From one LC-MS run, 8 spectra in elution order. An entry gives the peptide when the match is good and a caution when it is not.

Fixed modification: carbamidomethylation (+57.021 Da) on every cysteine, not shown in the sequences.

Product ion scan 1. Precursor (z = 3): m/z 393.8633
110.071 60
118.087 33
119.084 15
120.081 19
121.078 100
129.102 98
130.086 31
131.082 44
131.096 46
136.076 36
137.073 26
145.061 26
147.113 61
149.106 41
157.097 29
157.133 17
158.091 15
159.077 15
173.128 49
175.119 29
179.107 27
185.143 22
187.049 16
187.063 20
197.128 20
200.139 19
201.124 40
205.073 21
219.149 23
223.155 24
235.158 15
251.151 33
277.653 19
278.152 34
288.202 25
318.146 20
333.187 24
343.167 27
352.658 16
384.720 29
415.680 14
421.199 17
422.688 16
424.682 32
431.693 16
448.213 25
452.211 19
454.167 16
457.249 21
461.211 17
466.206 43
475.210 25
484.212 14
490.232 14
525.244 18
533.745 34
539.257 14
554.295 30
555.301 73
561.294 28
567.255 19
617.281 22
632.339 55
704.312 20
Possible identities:
- LSGGDHIHSGTV | 0.40
Observed mass: 1178.568 Da
Explained peaks:
118.09	y1 +V
490.23	y10 2+
533.75	y11 2+ +S
201.12	b2 +LS
567.26	b6
173.13	a2
539.26	a6
110.07	imm H

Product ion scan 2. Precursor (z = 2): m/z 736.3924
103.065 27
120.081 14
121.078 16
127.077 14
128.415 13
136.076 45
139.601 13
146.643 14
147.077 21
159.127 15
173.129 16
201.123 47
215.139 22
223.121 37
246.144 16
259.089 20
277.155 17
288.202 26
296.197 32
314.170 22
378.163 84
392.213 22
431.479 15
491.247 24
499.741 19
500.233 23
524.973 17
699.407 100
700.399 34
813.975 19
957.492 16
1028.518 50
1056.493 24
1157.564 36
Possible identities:
- ISLEAEEPPITSGK with an M+1 precursor | 0.90
Elemental formula: C64H107N15O24
Calculated mass: 1469.7613 Da
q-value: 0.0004
Observed mass: 1470.770 Da (M+1 peak)
Explained peaks:
392.21	y4
699.41	y7 +PPI
957.49	y9 +EE
1028.52	y10 +A
1157.56	y11 +E
201.12	b2 +IS
296.20	b3-H2O
173.13	a2
314.17	int LEA

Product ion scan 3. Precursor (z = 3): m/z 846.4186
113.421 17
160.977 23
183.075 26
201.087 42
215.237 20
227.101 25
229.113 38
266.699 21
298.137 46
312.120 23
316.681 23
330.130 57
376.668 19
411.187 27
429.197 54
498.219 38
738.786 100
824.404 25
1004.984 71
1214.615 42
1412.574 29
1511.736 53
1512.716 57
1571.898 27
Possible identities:
- EAEVVPEAAEPEAPEAAVDEEVKK with an M+1 precursor | 0.90
Elemental formula: C109H174N26O43
Calculated mass: 2535.2228 Da
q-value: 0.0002
Observed mass: 2536.234 Da (M+1 peak)
Explained peaks:
316.68	y5 2+
1214.62	y11
1511.74	y14 +PEA
1004.98	y19 2+
201.09	b2 +EA
330.13	b3 +E
429.20	b4 +V
183.08	b2-H2O
312.12	b3-H2O
411.19	b4-H2O
227.10	int PE
298.14	int PEA
498.22	int PEAAE

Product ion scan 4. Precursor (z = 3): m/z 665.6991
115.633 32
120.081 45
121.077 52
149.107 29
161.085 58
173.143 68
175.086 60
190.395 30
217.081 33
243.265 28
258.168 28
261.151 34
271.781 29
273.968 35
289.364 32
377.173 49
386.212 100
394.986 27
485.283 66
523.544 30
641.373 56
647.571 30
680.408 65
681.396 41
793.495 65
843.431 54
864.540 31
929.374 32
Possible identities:
- RPDVIVIATDASDGVVPNR with an M+1 precursor | 0.90
Elemental formula: C85H144N26O29
Calculated mass: 1993.0593 Da
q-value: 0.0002
Observed mass: 1994.075 Da (M+1 peak)
Explained peaks:
386.21	y3 +PNR
485.28	y4 +V
641.37	y6 +GV
843.43	y8 +SD
680.41	b6
793.50	b7 +I

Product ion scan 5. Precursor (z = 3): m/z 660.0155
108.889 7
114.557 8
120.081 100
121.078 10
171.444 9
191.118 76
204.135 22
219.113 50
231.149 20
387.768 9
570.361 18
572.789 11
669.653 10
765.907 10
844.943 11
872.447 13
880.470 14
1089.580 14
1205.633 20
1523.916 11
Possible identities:
- AFAGTVNIDFEKDPIGVGK | 0.90
Elemental formula: C90H140N22O28
Calculated mass: 1977.0207 Da
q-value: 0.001
Observed mass: 1977.025 Da
Specificity: one end was not made by the enzyme
Explained peaks:
204.14	y2 +GK
570.36	y6
1089.58	y10
765.91	y14 2+
844.94	y16 2+ +GT
880.47	y17 2+ +A
219.11	b2 +AF
191.12	a2
120.08	imm F

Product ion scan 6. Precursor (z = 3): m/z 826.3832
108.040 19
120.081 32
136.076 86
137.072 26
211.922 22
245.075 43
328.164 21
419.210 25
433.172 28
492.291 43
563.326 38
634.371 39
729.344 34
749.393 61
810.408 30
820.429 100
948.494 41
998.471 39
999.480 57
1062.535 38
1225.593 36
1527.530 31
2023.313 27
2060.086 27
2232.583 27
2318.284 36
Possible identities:
- EDISSFEEGSGIYNQADAAGFIR with an M+1 precursor | 0.90
Elemental formula: C107H158N28O40
Calculated mass: 2475.1190 Da
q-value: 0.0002
Observed mass: 2476.128 Da (M+1 peak)
Explained peaks:
492.29	y4
563.33	y5 +A
634.37	y6 +A
749.39	y7 +D
820.43	y8 +A
948.49	y9 +Q
1062.54	y10 +N
1225.59	y11 +Y
245.08	b2 +ED
120.08	imm F
136.08	imm Y

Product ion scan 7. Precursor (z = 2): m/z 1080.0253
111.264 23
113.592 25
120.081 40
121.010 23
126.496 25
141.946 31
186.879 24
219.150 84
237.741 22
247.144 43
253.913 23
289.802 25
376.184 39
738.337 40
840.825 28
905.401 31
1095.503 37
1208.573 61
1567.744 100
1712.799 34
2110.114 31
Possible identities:
- FVEAGSPYVLELDDADVYR with an M+1 precursor | 0.90
Elemental formula: C98H144N22O33
Calculated mass: 2157.0266 Da
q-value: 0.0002
Observed mass: 2158.036 Da (M+1 peak)
Explained peaks:
738.34	y6
1095.50	y9 +ELD
1208.57	y10 +L
1567.74	y13 +PYV
247.14	b2 +FV
376.18	b3 +E
219.15	a2
120.08	imm F

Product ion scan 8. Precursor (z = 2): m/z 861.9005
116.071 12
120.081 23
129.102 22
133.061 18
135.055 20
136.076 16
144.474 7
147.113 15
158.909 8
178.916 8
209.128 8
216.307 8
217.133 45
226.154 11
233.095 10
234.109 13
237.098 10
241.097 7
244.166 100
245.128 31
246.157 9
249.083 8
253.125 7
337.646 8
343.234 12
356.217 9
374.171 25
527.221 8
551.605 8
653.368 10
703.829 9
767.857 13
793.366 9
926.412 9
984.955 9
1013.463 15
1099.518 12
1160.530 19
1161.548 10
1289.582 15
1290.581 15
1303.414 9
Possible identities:
- STPFEFNMDFYVPK with an M+1 precursor | 0.99
Elemental formula: C82H112N16O23S
Calculated mass: 1720.7807 Da
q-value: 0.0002
Observed mass: 1721.786 Da (M+1 peak)
Explained peaks:
147.11	y1 +K
244.17	y2 +P
343.23	y3 +V
653.37	y5 +FY
1013.46	y8 +NMD
1160.53	y9 +F
1289.58	y10 +E
129.10	y1-H2O
226.15	y2-H2O
374.17	int PFE
120.08	imm F
136.08	imm Y
1290.58	y10 M+1

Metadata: Sample species: Physcomitrium patens. Experimental condition: material: protonema; treatment: high light; time: 1 h; mixed genotypes: wild type background (plastid roGFP2 sensor line) and gr1 knockout. Digested with trypsin. Spectra were recorded on Q Exactive using HCD fragmentation.